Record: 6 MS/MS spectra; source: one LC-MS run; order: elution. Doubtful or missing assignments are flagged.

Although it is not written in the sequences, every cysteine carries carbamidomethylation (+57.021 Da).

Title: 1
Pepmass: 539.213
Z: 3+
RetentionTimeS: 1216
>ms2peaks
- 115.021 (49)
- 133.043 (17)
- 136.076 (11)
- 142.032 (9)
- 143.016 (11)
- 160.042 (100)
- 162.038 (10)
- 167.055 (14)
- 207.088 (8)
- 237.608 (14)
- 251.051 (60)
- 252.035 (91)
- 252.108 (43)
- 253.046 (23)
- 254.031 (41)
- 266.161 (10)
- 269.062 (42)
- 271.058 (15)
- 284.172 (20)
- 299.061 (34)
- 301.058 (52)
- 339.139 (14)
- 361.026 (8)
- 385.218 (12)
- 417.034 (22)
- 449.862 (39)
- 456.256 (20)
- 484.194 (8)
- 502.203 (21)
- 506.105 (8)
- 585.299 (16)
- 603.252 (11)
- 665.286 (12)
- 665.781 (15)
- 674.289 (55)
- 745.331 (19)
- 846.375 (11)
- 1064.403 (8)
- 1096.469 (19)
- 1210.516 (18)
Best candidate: unassigned

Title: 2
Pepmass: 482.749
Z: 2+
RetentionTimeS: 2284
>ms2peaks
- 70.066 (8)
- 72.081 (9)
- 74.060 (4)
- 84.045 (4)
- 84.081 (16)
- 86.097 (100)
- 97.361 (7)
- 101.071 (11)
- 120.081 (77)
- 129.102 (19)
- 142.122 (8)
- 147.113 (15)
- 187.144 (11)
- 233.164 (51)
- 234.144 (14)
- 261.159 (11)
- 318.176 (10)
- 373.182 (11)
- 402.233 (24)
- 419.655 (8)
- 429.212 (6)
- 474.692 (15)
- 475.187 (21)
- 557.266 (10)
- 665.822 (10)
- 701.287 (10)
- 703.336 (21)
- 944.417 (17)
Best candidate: no confident match

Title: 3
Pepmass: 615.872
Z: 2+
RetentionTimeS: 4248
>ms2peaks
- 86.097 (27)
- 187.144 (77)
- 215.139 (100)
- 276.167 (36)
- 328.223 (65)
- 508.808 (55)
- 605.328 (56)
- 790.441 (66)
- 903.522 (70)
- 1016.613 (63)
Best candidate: TLILRAGVTMR
Conf.: strong, 90%
From protein: Titin (TTN, Q8WZ42)
Marked peaks: {"immonium L/I": 86.097, "a2": 187.144, "b2": 215.139, "b3": 328.223, "y9++": 508.808, "y7": 790.441, "y8": 903.522, "y9": 1016.613}

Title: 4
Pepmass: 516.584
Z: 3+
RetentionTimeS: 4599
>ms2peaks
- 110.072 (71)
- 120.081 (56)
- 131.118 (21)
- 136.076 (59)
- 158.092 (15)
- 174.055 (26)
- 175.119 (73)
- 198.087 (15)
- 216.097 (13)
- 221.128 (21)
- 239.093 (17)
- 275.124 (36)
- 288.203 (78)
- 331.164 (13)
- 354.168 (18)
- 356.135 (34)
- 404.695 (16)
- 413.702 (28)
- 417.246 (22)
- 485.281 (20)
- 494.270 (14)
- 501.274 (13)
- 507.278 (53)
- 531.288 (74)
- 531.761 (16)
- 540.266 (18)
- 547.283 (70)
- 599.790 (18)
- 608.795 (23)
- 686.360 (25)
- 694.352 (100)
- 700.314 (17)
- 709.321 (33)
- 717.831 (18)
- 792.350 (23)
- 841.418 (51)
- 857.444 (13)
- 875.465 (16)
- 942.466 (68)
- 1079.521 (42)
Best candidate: LGFSNSNPAQDLER
Conf.: weak, 45%
Competing matches: something unlisted (weak, 55%)
Marked peaks: {"immonium F": 120.081, "y1-NH3": 158.092, "y1": 175.119, "y3": 417.246, "y13-NH3++": 709.321, "y13++": 717.831, "y8": 942.466}

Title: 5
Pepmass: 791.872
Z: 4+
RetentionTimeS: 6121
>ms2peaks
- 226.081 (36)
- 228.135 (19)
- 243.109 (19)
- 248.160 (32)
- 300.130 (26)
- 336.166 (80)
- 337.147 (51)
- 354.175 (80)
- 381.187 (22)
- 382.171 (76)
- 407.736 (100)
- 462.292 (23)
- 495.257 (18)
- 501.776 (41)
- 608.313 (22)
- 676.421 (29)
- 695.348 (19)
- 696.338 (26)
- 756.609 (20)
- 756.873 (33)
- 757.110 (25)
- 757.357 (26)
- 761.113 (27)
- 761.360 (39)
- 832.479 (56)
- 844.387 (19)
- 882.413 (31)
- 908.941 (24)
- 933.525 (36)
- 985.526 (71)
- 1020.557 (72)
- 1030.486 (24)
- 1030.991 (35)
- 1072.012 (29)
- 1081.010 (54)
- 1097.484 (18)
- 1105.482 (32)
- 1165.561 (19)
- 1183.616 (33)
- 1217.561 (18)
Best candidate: no reliable match

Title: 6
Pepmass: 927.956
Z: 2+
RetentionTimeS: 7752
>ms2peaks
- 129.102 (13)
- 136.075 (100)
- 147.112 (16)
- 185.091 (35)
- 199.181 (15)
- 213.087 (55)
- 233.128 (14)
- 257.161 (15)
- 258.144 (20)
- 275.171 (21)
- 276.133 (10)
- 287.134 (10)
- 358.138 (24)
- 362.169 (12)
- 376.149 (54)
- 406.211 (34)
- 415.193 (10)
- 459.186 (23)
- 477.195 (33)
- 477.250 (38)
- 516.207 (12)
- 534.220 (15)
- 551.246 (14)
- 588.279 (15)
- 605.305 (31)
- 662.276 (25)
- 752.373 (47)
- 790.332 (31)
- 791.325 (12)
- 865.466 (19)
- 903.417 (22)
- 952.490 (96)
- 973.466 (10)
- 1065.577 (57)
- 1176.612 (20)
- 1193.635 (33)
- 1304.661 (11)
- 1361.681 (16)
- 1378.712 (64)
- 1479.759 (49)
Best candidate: DPYTGQQISLFQAMQK
Conf.: very strong, 99%
Marked peaks: {"y1-H2O": 129.102, "immonium Y": 136.075, "y1": 147.112, "a2": 185.091, "b2": 213.087, "y2-H2O": 257.161, "y2-NH3": 258.144, "y2": 275.171, "internal-FQ": 276.133, "internal-TGQ": 287.134, "b3-H2O": 358.138, "internal-PYT": 362.169, "b3": 376.149, "y3": 406.211, "internal-TGQQ": 415.193, "b4-H2O": 459.186, "b4": 477.195, "y4": 477.250, "b5-H2O": 516.207, "b5": 534.220, "y5-NH3": 588.279, "y5": 605.305, "b6": 662.276, "y6": 752.373, "b7": 790.332, "y7": 865.466, "b8": 903.417, "y8": 952.490, "y9": 1065.577, "y10-NH3": 1176.612, "y10": 1193.635, "y11-NH3": 1304.661, "y12-NH3": 1361.681, "y12": 1378.712, "y13": 1479.759}

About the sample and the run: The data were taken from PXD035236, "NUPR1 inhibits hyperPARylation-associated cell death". Sampled organism(s): Homo sapiens. Conditions of this sample: strain: MiaPaCa-2; material: cell lysate immunoprecipitate; genotype: Flag-NUPR1 overexpression; treatment: control (complete DMEM); time: 24 h; extract: anti-Flag immunoprecipitation. Digested with trypsin. Setup: Q Exactive Plus, HCD.